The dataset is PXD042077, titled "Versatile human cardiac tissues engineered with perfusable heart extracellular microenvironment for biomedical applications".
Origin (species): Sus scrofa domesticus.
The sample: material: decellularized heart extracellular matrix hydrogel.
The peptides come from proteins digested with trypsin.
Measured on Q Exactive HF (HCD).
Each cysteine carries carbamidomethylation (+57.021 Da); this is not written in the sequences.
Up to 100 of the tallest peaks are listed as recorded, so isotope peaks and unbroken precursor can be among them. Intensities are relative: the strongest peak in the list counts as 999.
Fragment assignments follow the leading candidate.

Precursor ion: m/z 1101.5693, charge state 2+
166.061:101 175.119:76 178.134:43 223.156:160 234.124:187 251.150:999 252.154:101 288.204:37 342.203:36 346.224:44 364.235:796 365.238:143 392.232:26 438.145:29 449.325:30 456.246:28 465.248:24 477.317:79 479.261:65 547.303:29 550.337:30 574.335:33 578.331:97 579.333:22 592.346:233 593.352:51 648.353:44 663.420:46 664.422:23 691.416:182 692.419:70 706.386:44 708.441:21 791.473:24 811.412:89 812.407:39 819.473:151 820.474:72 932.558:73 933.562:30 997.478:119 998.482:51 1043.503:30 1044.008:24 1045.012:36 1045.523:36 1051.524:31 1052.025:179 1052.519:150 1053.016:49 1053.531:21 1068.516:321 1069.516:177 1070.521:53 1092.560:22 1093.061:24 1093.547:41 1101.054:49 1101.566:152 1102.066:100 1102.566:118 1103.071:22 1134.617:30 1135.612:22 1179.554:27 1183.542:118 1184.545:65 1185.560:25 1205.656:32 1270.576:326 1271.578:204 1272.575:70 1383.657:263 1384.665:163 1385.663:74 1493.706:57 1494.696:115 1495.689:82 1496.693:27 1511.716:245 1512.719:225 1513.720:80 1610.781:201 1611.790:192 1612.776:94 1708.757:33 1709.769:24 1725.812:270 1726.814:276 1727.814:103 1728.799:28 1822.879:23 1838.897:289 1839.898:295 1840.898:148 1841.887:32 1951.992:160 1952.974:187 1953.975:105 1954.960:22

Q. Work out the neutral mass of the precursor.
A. It comes to 2201.124 Da, via (m/z − 1.00728) × 2.

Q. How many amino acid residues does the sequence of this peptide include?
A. 19 residues long.

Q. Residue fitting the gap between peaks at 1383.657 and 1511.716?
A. Subtraction gives 128.059, which matches the residue mass of glutamine (Q) (128.059).

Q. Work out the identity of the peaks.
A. y1 (175.119), y2 (288.204), y4 (547.303), y5 (648.353), y6 (811.412), y8 (997.478), y9 (1068.516), y10 (1183.542), y11 (1270.576), y12 (1383.657), y13 (1511.716), y14 (1610.781), y15 (1725.812), y16 (1838.897), y17 (1951.992), b2 (251.150), b3 (364.235), b4 (477.317), b5 (592.346), b6 (691.416), b7 (819.473), b8 (932.558), b10 (1134.617), b11 (1205.656), y13-H2O (1493.706), y13-NH3 (1494.696), b3-H2O (346.224), b5-H2O (574.335), a2 (223.156), a4 (449.325), a6 (663.420), prec-H2O²⁺ (1092.560), prec²⁺ (1101.566), internal IID (342.203), internal IDVQ (456.246), internal HIID (479.261), b2+i (252.154), b3+i (365.238), b5+i (593.352), a6+i (664.422), b6+i (692.419), b7+i (820.474), b8+i (933.562), y8+i (998.482), y9+i (1069.516), y9+2i (1070.521), prec-H2O²⁺+i (1093.061), prec²⁺+i (1102.066), prec²⁺+2i (1102.566), prec²⁺+3i (1103.071), b10+i (1135.612), y10+i (1184.545), y11+i (1271.578), y11+2i (1272.575), y12+i (1384.665), y12+2i (1385.663), y13-NH3+i (1495.689), y13-NH3+2i (1496.693), y13+i (1512.719), y13+2i (1513.720), y14+i (1611.790), y15+i (1726.814), y15+2i (1727.814), y16+i (1839.898), y16+2i (1840.898), y16+3i (1841.887)

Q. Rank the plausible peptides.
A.
- LHIIDVQLSDAGEYTCVLR (prob. 0.99)